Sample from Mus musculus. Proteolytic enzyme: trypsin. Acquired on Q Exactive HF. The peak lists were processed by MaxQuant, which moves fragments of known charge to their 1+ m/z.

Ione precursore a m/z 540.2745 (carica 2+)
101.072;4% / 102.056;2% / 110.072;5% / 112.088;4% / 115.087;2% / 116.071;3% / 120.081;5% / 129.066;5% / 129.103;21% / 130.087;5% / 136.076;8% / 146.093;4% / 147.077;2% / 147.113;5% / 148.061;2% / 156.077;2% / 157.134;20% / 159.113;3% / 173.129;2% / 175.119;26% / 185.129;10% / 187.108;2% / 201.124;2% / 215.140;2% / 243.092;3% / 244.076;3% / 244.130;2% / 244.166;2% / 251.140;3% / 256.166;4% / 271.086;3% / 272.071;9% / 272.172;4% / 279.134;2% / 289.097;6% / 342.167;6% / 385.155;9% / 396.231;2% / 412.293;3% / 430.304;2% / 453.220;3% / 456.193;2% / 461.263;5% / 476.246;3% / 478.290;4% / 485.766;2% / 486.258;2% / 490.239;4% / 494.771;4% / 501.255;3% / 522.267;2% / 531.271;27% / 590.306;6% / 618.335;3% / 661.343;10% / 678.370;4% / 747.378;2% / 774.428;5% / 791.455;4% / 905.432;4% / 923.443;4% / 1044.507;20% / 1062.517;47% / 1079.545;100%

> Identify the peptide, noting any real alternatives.
#1 QC[Carbamidomethyl]LAEFRR | 99%

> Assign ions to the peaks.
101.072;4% a1+ / 102.056;2% imm. E / 110.072;5% ? / 112.088;4% imm. R-NH3 / 115.087;2% ? / 116.071;3% ? / 120.081;5% imm. F / 129.066;5% ? / 129.103;21% ? / 130.087;5% ? / 136.076;8% ? / 146.093;4% ? / 147.077;2% ? / 147.113;5% ? / 148.061;2% ? / 156.077;2% ? / 157.134;20% ? / 159.113;3% ? / 173.129;2% ? / 175.119;26% y1+ / 185.129;10% ? / 187.108;2% ? / 201.124;2% ? / 215.140;2% ? / 243.092;3% ? / 244.076;3% ? / 244.130;2% ? / 244.166;2% ? / 251.140;3% ? / 256.166;4% ? / 271.086;3% b2-H2O+ / 272.071;9% b2-NH3+ / 272.172;4% ? / 279.134;2% ? / 289.097;6% b2+ / 342.167;6% ? / 385.155;9% b3-NH3+ / 396.231;2% y6++ / 412.293;3% ? / 430.304;2% ? / 453.220;3% b7++ / 456.193;2% b4-NH3+ / 461.263;5% y3-NH3+ / 476.246;3% y7++ / 478.290;4% y3+ / 485.766;2% ? / 486.258;2% ? / 490.239;4% ? / 494.771;4% ? / 501.255;3% ? / 522.267;2% ? / 531.271;27% parent-H2O++ / 590.306;6% y4-NH3+ / 618.335;3% ? / 661.343;10% y5-NH3+ / 678.370;4% y5+ / 747.378;2% ? / 774.428;5% y6-NH3+ / 791.455;4% y6+ / 905.432;4% b7+ / 923.443;4% ? / 1044.507;20% ? / 1062.517;47% ? / 1079.545;100% parent+

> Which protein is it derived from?
Probable rRNA-processing protein EBP2 (Ebna1bp2, Q9D903), residues 55 to 62.

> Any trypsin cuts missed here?
1, namely after R7.

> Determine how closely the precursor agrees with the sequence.
Calculated m/z 540.2744 implies an error of +0.2 ppm.